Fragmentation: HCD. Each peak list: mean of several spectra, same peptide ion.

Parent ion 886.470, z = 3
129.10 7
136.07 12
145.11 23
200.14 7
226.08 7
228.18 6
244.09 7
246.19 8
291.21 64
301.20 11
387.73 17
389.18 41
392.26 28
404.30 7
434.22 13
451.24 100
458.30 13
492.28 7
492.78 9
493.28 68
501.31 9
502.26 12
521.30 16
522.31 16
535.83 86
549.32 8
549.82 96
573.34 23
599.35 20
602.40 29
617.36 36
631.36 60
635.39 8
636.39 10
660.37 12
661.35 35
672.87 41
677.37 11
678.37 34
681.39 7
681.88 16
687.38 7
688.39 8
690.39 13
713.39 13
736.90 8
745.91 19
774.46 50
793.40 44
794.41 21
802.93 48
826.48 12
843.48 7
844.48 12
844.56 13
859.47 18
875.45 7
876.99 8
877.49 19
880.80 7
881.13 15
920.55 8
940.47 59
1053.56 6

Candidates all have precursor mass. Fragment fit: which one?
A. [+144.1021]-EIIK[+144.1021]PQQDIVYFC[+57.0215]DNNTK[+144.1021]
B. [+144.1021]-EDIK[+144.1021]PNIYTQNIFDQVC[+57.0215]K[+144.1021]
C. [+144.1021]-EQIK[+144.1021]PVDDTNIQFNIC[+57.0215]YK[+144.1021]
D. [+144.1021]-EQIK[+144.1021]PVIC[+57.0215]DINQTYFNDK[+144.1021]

B, i.e. [+144.1021]-EDIK[+144.1021]PNIYTQNIFDQVC[+57.0215]K[+144.1021].

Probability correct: 0.99
Peaks accounted for: 291.21 (y1), 451.24 (y2), 678.37 (y4), 793.40 (y5), 940.47 (y6), 1053.56 (y7), 389.18 (b2), 502.26 (b3), 774.46 (b4), 387.73 (b4++), 493.28 (b6++), 549.82 (b7++), 631.36 (b8++), 681.88 (b9++), 745.91 (b10++), 802.93 (b11++), 859.47 (b12++), 434.22 (y2-NH3), 660.37 (y4-H2O), 661.35 (y4-NH3), 672.87 (b9-H2O++), 736.90 (b10-H2O++), 794.41 (b11-NH3++), 880.80 (parent-NH3+++), 244.09 (internal DQ), 501.31 (internal DIK[+144.1021]), 136.07 (Y immonium), 145.11 (intact tag), 881.13 (parent-NH3+++ isotope)